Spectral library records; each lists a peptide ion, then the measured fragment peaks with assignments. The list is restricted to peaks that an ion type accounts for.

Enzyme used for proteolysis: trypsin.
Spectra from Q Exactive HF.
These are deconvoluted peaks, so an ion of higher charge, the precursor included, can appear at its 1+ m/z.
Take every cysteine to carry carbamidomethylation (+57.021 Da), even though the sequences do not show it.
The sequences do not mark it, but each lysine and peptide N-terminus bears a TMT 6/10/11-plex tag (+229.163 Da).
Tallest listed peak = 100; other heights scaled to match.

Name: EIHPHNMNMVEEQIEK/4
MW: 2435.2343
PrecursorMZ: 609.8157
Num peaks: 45
207.123 6 int. HP-CO
230.169 26 tag ion
235.118 11 int. HP
240.097 7 int. EQ-H2O
241.081 8 int. EE-H2O
244.156 3 y2-H2O^2+
246.089 5 int. NM
252.108 2 int. HN
258.107 3 int. EQ
259.091 2 int. EE
331.216 5 a1
349.160 6 int. PHN
359.211 19 b1
360.132 3 int. NMN
376.274 44 y1
444.300 6 a2
472.295 27 b2
480.200 3 int. PHNM
487.305 14 y2-H2O
497.190 2 int. HNMN
505.316 73 y2
581.358 15 a3
592.793 2 b8-H2O^2+
594.243 10 int. PHNMN
618.399 27 y3
725.283 6 int. PHNMNM
728.447 3 y4-H2O
729.430 7 y4-NH3
746.458 4 y4
815.468 24 a5
843.463 18 b5
929.511 10 a6
957.506 40 b6
1060.551 6 a7
1088.546 21 b7
1174.591 15 a8
1185.561 10 b8-NH3
1202.587 100 b8
1305.633 11 a9
1316.604 4 b9-NH3
1333.628 36 b9
1404.701 5 a10
1415.670 2 b10-NH3
1432.696 7 b10
1561.737 5 b11
Probability: 0.99

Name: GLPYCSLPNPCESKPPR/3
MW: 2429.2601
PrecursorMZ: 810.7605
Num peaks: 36
133.043 8 imm. C(cam)
136.076 5 imm. Y
158.092 3 y1-NH3
175.119 22 y1
212.103 10 int. PN
230.170 74 tag ion
233.128 10 int. PY-CO
255.145 6 y2-NH3
259.197 8 a1
261.123 9 int. PY
287.191 37 b1
352.197 8 y3-NH3
369.224 27 y3
372.280 38 a2
387.133 3 int. PCE
400.275 100 b2
421.154 7 int. PYC
445.298 3 int. SK
497.327 4 b3
632.396 10 a4
660.390 31 b4
726.483 3 y4
792.426 12 a5
813.513 20 y5
820.421 19 b5
831.422 9 int. PCESK
879.457 16 a6
889.442 15 b6-H2O
907.454 34 b6
942.550 4 y6
992.541 13 a7
1020.535 9 b7
1102.585 3 y7
1199.639 65 y8
1313.676 5 y9
1410.735 58 y10
Probability: 0.99